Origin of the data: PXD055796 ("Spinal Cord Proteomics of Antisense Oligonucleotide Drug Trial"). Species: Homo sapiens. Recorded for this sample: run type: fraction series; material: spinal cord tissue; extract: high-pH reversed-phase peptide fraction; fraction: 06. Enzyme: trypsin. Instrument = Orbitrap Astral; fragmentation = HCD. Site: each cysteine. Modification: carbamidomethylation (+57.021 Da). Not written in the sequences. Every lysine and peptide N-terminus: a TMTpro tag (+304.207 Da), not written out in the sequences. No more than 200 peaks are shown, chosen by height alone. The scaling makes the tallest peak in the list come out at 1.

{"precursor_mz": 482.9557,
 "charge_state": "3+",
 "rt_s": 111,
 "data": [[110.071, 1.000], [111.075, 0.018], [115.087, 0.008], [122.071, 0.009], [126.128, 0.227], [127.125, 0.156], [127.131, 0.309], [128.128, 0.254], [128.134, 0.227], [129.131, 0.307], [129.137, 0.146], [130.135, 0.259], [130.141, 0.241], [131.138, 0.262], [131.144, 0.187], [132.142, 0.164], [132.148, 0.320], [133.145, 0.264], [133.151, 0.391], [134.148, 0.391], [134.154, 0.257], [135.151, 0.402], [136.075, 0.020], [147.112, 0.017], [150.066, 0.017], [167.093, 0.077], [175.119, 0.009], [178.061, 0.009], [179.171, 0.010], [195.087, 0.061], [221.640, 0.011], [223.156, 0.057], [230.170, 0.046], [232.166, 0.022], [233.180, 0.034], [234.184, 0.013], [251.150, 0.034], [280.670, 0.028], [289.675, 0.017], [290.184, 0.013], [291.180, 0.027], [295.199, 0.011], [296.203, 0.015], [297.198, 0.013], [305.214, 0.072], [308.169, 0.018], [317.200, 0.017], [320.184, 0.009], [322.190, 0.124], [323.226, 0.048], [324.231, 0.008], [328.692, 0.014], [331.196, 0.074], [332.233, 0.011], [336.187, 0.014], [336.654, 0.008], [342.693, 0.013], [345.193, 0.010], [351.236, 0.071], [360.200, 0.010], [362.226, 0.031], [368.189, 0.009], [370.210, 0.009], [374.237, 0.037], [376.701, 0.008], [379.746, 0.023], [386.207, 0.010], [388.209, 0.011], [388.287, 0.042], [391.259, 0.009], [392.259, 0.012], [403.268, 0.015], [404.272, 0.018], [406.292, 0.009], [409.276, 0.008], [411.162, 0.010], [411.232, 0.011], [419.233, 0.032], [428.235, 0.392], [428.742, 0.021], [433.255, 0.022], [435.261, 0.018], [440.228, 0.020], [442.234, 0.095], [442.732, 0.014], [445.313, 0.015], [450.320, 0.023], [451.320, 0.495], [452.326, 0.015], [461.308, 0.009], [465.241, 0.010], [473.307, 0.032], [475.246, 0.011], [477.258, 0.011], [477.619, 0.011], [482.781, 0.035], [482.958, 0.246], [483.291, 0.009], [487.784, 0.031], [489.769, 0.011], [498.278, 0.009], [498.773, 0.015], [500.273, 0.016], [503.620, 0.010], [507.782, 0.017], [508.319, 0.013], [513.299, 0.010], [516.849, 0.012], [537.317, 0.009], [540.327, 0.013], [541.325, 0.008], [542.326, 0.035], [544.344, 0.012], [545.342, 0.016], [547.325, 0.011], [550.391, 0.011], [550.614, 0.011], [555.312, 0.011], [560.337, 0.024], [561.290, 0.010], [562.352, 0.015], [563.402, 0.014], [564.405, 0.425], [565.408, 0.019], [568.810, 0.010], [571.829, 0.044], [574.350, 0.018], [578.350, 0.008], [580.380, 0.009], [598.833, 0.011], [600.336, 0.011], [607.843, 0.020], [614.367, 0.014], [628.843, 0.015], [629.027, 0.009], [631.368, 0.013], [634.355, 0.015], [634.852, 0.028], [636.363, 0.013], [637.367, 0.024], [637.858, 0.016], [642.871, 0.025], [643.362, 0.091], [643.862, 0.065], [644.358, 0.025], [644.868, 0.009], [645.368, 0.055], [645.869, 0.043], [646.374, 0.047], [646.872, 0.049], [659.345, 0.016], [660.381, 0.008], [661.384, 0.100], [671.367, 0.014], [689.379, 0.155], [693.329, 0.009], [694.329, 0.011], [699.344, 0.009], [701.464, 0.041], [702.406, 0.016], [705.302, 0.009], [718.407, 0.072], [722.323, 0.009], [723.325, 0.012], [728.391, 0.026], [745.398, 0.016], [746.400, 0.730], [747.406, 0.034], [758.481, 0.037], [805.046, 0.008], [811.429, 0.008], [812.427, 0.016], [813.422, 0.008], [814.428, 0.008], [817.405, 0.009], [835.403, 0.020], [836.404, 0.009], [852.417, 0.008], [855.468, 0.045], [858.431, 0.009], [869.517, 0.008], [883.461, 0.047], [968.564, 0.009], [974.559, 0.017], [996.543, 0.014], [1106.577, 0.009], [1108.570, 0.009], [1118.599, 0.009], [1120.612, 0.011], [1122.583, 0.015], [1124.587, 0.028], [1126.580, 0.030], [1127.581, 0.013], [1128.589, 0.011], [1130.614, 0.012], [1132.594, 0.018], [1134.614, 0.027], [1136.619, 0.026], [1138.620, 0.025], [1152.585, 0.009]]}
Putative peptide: S[Dehydrated]VSEGHLK
Confidence: fairly high
PTMs: dehydration on S1
Error: -2.4 ppm
Backbone bonds with an ion: 7 of 7
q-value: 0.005
Precursor neutral mass: 1445.845 Da
Peak annotations: 110.071 imm H | 746.400 b5 | 451.320 y1 | 564.405 y2 | 135.151 reporter ion | 134.148 reporter ion | 133.151 reporter ion | 132.148 reporter ion | 127.131 reporter ion | 129.131 reporter ion | 133.145 reporter ion | 131.138 reporter ion | 130.135 reporter ion | 134.154 reporter ion | 128.128 reporter ion | 482.958 prec^3 | 130.141 reporter ion | 128.134 reporter ion | 126.128 reporter ion | 131.144 reporter ion | 132.142 reporter ion | 127.125 reporter ion | 689.379 b4 | 129.137 reporter ion | 661.384 a4 | 442.234 b6^2 | 167.093 int(GH-CO) | 718.407 a5 | 305.214 cleaved tag | 351.236 y3^2 | 195.087 int(GH) | 223.156 int(HL-CO) | 883.461 b6 | 855.468 a6 | 701.464 y3 | 374.237 b1 | 758.481 y4 | 542.326 b3-H2O | 747.406 b5 isotope | 251.150 int(HL) | 473.307 b2 | 487.784 y6^2 | 728.391 b5-H2O | 560.337 b3 | 379.746 y4^2 | 565.408 y2 isotope | 435.261 y5-H2O^2 | 111.075 imm H isotope | 308.169 int(GHL) | 974.559 y6 | 445.313 a2 | 452.326 y1 isotope | 498.773 b7^2 | 442.732 b6^2 isotope | 671.367 b4-H2O | 996.543 b7 | 489.769 b7-H2O^2 | 411.162 int(SEGH) | 537.317 y7^2 | 483.291 prec^3 isotope | 869.517 y5-H2O